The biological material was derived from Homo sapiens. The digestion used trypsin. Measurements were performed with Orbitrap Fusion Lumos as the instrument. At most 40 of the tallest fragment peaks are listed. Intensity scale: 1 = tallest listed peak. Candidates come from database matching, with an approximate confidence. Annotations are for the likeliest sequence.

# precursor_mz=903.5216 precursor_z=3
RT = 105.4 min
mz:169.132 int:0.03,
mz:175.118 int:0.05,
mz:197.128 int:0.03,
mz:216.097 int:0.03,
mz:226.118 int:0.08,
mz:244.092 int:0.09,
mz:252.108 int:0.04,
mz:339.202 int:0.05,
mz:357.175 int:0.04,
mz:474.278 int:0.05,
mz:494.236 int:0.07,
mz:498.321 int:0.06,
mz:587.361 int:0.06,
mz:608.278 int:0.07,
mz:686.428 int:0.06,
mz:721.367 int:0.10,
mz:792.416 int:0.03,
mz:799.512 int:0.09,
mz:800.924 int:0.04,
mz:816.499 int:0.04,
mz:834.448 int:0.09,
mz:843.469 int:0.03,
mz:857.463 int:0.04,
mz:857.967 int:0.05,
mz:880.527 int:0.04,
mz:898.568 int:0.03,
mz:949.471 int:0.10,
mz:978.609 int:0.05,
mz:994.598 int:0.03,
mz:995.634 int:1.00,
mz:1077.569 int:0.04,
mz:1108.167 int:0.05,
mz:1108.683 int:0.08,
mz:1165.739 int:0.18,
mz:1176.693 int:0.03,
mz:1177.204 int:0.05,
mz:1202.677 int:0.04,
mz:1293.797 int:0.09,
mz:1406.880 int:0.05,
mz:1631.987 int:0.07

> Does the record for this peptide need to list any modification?
Negative.

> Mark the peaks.
y(1) 175.118
y(4) 474.278
y(5) 587.361
y(6) 686.428
y(7) 799.512
y(9) 995.634
y(9) 2+ 498.321
y(11) 1165.739
y(12) 1293.797
y(13) 1406.880
y(15) 1631.987
y(15) 2+ 816.499
y(18) 2+ 994.598
y(20) 2+ 1108.167
y(21) 2+ 1176.693
b(2) 244.092
b(3) 357.175
b(4) 494.236
b(5) 608.278
b(6) 721.367
b(7) 834.448
b(8) 949.471
b(9) 1077.569
b(14) 2+ 800.924
b(15) 2+ 857.463
y(9)-NH3 978.609
b(14)-NH3 2+ 792.416
a(2) 216.097
internal-PV-CO 169.132
internal-PV 197.128
internal-PQ 226.118
internal-HN 252.108
internal-PQL 339.202
b(15) 2+ iso1 857.967
y(21) 2+ iso1 1177.204

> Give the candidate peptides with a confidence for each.
NELHNLLDKPQLQGIPVLVLGNKR, near certain, 99%

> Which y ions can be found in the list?
y1, y4, y5, y6, y7, y9, y11, y12, y13, y15, y18, y20 and y21.

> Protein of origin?
ADP-ribosylation factor-like protein 8A (ARL8A, Q96BM9), residues 109 to 132 (other genes whose proteins hold it: 1).

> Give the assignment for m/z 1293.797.
What appears at m/z 1293.797 is y(12), namely the last 12 residues (QGIPVLVLGNKR), charge 1+.